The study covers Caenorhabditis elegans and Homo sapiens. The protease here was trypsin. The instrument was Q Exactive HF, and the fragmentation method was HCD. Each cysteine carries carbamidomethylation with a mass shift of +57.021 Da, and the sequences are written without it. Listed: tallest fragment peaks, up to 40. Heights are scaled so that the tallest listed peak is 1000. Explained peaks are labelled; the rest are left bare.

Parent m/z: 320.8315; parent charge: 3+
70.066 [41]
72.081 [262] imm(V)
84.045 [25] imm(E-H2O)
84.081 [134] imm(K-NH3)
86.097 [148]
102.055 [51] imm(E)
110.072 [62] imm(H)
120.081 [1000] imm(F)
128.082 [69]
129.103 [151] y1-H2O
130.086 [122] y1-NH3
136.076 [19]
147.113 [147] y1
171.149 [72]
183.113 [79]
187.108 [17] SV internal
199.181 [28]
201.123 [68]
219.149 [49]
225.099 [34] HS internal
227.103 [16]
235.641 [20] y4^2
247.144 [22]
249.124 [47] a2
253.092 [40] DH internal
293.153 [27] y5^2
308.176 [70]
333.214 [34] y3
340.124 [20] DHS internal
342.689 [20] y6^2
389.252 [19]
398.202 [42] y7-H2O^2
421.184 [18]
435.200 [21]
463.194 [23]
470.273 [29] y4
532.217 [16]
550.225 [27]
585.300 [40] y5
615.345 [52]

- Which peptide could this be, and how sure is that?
  FEVDHSVK
Probability: 99%

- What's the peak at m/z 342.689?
  Peak m/z 342.689 -> y6^2: the last 6 residues (VDHSVK), charge 2+.

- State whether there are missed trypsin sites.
  Missed cleavages: none.

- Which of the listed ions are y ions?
  y1, y3, y4, y5 and y6.

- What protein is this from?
  Amiloride-sensitive sodium channel (del-6, Q8MPW0, Caenorhabditis elegans), residues 418 to 425.